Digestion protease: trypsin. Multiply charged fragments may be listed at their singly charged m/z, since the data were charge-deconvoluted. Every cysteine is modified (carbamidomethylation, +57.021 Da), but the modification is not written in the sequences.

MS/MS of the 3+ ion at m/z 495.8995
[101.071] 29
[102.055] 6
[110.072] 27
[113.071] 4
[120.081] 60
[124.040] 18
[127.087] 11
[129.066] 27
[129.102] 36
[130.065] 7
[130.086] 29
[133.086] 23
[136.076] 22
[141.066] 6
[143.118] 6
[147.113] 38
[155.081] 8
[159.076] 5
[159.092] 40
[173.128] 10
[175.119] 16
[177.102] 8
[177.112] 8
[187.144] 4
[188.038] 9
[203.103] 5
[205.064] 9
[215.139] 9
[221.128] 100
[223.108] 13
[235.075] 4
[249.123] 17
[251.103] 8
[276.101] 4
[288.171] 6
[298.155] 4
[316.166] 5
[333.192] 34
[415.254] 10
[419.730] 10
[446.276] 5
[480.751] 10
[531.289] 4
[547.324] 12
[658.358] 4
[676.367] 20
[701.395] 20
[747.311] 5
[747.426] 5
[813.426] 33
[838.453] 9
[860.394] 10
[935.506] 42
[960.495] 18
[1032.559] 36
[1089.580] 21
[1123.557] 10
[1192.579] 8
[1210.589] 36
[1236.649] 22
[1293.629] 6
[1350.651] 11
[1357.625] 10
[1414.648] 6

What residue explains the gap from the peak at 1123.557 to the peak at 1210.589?
The match is serine (S): gap 87.032, residue mass 87.032.

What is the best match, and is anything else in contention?
AGM[Oxidation]SYFHETIWK
Match probability: 99%
Other contenders: nothing close

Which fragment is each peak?
101.071 -> a2 | 102.055 -> imm. E | 110.072 -> imm. H | 120.081 -> imm. F | 129.066 -> b2 | 129.102 -> y1-H2O | 130.086 -> y1-NH3 | 136.076 -> imm. Y | 147.113 -> y1 | 159.092 -> imm. W | 187.144 -> TI-CO internal | 205.064 -> GM[Oxidation] internal | 215.139 -> TI internal | 223.108 -> SY-CO internal | 235.075 -> M[Oxidation]S internal | 251.103 -> SY internal | 276.101 -> b3 | 316.166 -> y2-NH3 | 333.192 -> y2 | 446.276 -> y3 | 480.751 -> y7++ | 547.324 -> y4 | 658.358 -> y5-H2O | 676.367 -> y5 | 813.426 -> y6 | 960.495 -> y7 | 1123.557 -> y8 | 1192.579 -> y9-H2O | 1210.589 -> y9 | 1293.629 -> y10-CH4SO | 1350.651 -> y11-CH4SO | 1357.625 -> y10 | 1414.648 -> y11

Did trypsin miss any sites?
No site was missed.